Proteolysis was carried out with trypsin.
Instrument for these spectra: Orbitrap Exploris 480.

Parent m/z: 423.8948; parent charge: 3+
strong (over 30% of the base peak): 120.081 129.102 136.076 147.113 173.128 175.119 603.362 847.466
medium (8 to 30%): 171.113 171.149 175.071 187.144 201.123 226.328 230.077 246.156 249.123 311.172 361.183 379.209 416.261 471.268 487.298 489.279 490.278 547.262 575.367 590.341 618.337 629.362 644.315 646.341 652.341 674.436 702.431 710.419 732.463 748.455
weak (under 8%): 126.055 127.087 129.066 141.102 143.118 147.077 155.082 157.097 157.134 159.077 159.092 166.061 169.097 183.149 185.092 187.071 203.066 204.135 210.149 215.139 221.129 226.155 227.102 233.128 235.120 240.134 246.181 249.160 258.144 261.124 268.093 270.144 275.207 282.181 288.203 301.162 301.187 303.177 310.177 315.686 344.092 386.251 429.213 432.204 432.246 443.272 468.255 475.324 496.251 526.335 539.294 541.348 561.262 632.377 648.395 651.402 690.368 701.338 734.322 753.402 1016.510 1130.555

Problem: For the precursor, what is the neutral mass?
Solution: Multiplying (m/z − 1.00728) by 3 gives a neutral mass of 1268.663 Da.

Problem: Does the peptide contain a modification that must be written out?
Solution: Modifications to report: none.

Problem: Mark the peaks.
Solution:
175.119 y1 +R
246.156 y2 +A
361.183 y3 +D
489.279 y4 +K
652.341 y5 +Y
301.162 b3 +RGS
471.268 b5 +LG
618.337 b6 +F
443.272 a5
590.341 a6
240.134 int. GSL-H2O
258.144 int. GSL
120.081 Imm-F
136.076 Imm-Y

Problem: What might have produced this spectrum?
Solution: RGSLGFYKDAR
Posterior probability: 99%

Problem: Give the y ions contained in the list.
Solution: y1, y2, y3, y4 and y5.

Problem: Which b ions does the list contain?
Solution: b3, b5 and b6.

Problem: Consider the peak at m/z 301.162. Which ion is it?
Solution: m/z 301.162 = b3; the first 3 residues (RGS), charge 1+.

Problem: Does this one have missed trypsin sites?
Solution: 2, located after R1 and K8.